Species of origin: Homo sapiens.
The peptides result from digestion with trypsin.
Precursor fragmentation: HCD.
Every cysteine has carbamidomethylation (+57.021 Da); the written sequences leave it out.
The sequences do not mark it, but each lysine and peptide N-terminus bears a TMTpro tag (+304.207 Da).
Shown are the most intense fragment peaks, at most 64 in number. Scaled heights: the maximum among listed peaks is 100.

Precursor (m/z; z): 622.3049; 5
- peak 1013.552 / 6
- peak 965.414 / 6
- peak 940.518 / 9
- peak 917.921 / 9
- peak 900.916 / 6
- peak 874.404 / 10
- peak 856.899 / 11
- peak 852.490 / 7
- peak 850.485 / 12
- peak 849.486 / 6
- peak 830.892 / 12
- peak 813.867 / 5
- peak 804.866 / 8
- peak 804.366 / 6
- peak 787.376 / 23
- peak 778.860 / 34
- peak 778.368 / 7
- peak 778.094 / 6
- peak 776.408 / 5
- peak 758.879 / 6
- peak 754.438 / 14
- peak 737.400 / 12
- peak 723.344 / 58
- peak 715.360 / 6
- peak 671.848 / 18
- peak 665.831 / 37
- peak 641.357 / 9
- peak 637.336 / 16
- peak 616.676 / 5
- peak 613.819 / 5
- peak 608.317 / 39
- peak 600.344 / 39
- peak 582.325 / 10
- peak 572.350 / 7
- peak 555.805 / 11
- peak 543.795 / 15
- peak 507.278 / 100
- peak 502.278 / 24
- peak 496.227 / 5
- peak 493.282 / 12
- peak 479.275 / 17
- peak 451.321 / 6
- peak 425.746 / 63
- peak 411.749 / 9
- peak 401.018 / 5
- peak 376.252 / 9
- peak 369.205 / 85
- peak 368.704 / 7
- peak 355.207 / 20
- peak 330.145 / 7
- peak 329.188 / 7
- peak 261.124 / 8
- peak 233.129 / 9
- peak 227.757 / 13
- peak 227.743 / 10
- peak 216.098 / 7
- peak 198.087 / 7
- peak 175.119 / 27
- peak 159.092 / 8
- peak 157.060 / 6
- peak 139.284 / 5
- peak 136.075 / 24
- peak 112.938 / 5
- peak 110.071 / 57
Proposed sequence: ASHHIYPYSSSQDDEEWLRPVMR
Reliability: 0.99
Competing matches: none
PTMs: only the fixed ones | Formula: C131[13C]7H204N36[15N]2O42S | Mass error: -0.3 ppm | Intensity explained: 82% | Cleavages seen: 17 of 22 | Source protein: SWI/SNF complex subunit SMARCC1 (SMARCC1, Q92922) | Position in protein: 202-224 | Measured neutral mass: 3106.488 Da
Identified fragments:
* 507.278 = b6++
* 369.205 = b4++
* 425.746 = b5++
* 723.344 = y11++
* 110.071 = H immonium
* 608.317 = y9++
* 600.344 = b3
* 665.831 = y10++
* 778.860 = y12-NH3++
* 175.119 = y1
* 136.075 = Y immonium
* 502.278 = y4
* 787.376 = y12++
* 671.848 = b9-H2O++
* 479.275 = y7++
* 637.336 = b8++
* 543.795 = y8++
* 754.438 = y6-NH3
* 830.892 = y13++
* 737.400 = b4
* 850.485 = b5
* 555.805 = b7++
* 582.325 = b3-H2O
* 874.404 = y14++
* 641.357 = y5-NH3
* 376.252 = b1
* 917.921 = y15++
* 233.129 = int YP-CO
* 940.518 = y7-NH3
* 159.092 = W immonium
* 261.124 = int YP
* 216.098 = int SQ
* 198.087 = int SQ-H2O
* 778.368 = y12-H2O++
* 572.350 = a3
* 715.360 = b10-H2O++
* 1013.552 = b6
* 758.879 = b11-H2O++